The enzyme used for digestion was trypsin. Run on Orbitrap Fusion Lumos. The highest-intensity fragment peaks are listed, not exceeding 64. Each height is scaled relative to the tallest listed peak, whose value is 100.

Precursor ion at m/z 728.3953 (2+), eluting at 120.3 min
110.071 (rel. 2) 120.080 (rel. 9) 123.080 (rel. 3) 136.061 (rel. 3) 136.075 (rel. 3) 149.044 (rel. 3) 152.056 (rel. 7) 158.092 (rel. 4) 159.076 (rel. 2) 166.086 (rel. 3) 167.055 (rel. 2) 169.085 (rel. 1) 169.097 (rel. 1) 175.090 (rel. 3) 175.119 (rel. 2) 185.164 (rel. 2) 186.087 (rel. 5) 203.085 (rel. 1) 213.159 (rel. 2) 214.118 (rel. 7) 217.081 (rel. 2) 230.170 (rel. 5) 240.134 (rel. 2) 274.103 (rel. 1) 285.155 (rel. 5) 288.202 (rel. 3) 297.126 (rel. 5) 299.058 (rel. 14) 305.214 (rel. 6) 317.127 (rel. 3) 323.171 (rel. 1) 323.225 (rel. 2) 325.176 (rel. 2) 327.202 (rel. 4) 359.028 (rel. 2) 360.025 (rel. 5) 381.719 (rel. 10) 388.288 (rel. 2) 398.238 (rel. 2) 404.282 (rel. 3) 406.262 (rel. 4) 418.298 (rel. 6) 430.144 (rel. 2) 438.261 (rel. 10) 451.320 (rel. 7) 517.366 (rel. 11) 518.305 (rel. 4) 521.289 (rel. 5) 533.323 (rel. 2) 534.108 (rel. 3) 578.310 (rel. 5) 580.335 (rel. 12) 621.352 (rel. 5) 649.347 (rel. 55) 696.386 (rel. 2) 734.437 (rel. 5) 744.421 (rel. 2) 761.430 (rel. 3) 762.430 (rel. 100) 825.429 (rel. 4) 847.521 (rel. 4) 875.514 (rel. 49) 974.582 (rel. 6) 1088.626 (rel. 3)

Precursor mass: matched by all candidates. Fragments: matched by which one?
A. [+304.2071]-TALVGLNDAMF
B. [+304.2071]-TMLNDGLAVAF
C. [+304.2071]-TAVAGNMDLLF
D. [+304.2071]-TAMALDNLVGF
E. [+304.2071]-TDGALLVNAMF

Choice E ([+304.2071]-TDGALLVNAMF). Matched b and y ions stand at 4 for A, 2 for B, 2 for C, 2 for D and 10 for E.

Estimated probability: 99%
Assigned peaks: 120.08 [immonium F], 158.09 [internal NA-CO], 166.09 [y1+], 175.09 [internal AM-CO], 185.16 [internal LV-CO], 186.09 [internal NA], 203.09 [internal AM], 213.16 [internal LV], 214.12 [internal VN], 285.16 [internal VNA], 297.13 [y2+], 305.21 [intact tag], 317.13 [internal NAM], 327.20 [internal LVN], 398.24 [internal LVNA], 406.26 [b1+], 521.29 [b2+], 578.31 [b3+], 621.35 [a4+], 649.35 [b4+], 734.44 [a5+], 744.42 [b5-H2O+], 762.43 [b5+], 847.52 [a6+], 875.51 [b6+], 974.58 [b7+], 1088.63 [b8+]